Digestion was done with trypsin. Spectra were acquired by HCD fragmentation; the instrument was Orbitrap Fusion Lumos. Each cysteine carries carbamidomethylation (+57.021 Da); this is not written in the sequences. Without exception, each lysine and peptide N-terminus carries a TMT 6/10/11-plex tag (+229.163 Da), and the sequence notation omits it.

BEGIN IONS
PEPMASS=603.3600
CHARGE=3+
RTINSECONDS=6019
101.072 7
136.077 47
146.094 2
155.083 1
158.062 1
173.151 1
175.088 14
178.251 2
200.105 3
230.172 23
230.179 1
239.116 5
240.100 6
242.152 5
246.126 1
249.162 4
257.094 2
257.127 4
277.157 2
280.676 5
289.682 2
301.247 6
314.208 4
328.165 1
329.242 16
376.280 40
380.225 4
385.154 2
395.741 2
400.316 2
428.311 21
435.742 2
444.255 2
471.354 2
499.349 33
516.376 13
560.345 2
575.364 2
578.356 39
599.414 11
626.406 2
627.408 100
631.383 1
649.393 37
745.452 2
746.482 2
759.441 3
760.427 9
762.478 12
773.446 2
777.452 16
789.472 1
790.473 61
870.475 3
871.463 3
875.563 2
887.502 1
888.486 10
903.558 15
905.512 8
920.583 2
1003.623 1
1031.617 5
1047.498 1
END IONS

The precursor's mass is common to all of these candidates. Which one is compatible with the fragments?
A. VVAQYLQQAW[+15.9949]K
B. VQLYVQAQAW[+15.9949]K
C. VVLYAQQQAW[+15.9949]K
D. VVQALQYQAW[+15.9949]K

A fits best. b and y ion matches: 13 for A, 7 for B, 10 for C and 9 for D.

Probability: 90%
Assigned peaks: 627.408 [b4], 790.473 [b5], 136.077 [imm. Y], 376.280 [y1], 578.356 [y2], 649.393 [y3], 499.349 [b3], 230.172 [tag ion], 428.311 [b2], 777.452 [y4], 329.242 [b1], 903.558 [b6], 762.478 [a5], 599.414 [a4], 888.486 [y5-NH3], 760.427 [y4-NH3], 905.512 [y5], 101.072 [imm. Q], 301.247 [a1], 242.152 [int LQ], 1031.617 [b7], 249.162 [int YL-CO], 257.127 [int QQ], 759.441 [y4-H2O], 200.105 [int AQ], 289.682 [y2++], 400.316 [a2], 471.354 [a3], 875.563 [a6], 773.446 [b5-NH3], 560.345 [y2-H2O], 277.157 [int YL], 631.383 [y3-H2O], 328.165 [int QQA], 1003.623 [a7]